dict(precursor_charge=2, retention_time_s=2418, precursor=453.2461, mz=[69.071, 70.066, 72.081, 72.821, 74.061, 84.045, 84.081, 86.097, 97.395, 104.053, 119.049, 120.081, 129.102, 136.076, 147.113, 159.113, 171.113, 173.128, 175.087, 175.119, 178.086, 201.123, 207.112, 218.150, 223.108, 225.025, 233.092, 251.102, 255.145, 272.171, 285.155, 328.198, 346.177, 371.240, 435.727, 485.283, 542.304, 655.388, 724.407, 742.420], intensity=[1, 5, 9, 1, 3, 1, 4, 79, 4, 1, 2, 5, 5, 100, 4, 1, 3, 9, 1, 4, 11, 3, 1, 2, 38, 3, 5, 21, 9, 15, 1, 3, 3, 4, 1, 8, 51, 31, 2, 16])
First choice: YSIGNVPR - 0.99
Molecular formula: C40H64N12O12
Calculated mass: 904.4767 Da
Intensity explained: 89%
Cleavages seen: 7 of 7
Identified fragments: 70.066 [imm P], 72.081 [imm V], 86.097 [imm L/I], 136.076 [imm Y], 171.113 [internal IG], 173.128 [internal SI-CO], 175.119 [y1], 201.123 [internal SI], 223.108 [a2], 233.092 [b2-H2O], 251.102 [b2], 255.145 [y2-NH3], 272.171 [y2], 285.155 [internal IGN], 328.198 [y6^2+], 346.177 [b3-H2O], 371.240 [y3], 485.283 [y4], 542.304 [y5], 655.388 [y6], 724.407 [y7-H2O], 742.420 [y7]

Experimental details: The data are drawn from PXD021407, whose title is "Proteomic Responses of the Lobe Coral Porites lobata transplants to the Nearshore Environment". The specimen is from Porites lobata. Sample details: material: coral fragment; extract: host S9 post-mitochondrial protein fraction, tryptic digest. Cleaved with trypsin. The mass spectrometer used was Q Exactive, with HCD as the fragmentation method.